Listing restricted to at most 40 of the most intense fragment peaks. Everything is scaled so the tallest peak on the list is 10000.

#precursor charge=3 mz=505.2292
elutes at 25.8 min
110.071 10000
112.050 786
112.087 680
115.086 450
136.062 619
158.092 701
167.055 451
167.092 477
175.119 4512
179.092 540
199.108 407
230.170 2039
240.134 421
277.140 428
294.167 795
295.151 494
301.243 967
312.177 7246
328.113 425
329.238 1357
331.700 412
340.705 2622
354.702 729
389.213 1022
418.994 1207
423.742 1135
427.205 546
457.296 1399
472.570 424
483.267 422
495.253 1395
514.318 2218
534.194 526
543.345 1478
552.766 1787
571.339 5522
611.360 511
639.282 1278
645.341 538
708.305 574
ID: (tmt)-VQGGHS(ph)PDDHR
P(correct): 99%
Modified residues: a TMT 6/10/11-plex tag on the N-terminus and phosphorylation on S6
Precursor error: -1.0 ppm
Bonds covered: 9 of 10
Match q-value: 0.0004
Protein match: BCLAF1 and THRAP3 family member 3 (BCLAF3, A2AJT9)
Residues: 134-144
Observed mass: 1512.666 Da
Residues the ladder does not order: P7-D8
What each peak is:
* 175.12 = y1
* 312.18 = y2
* 427.21 = y3
* 639.28 = y5
* 329.24 = b1
* 457.30 = b2
* 514.32 = b3
* 571.34 = b4
* 354.70 = b5++
* 158.09 = y1-NH3
* 294.17 = y2-H2O
* 295.15 = y2-NH3
* 708.31 = y6-H3PO4
* 389.21 = b6-H3PO4++
* 495.25 = b8-H3PO4++
* 552.77 = b9-H3PO4++
* 301.24 = a1
* 543.35 = a4
* 472.57 = parent-H3PO4+++
* 328.11 = internal-PDD
* 110.07 = imm H
* 112.09 = imm R-NH3
* 230.17 = cleaved tag

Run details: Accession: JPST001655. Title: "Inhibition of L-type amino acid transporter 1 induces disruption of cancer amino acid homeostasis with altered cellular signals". Sample from Homo sapiens. Experimental condition: material: biliary tract cancer cells; strain: KKU-100; time: 15 min; extract: Fe(III)-IMAC phosphopeptide enrichment. enzyme=trypsin. Source instrument: Q Exactive.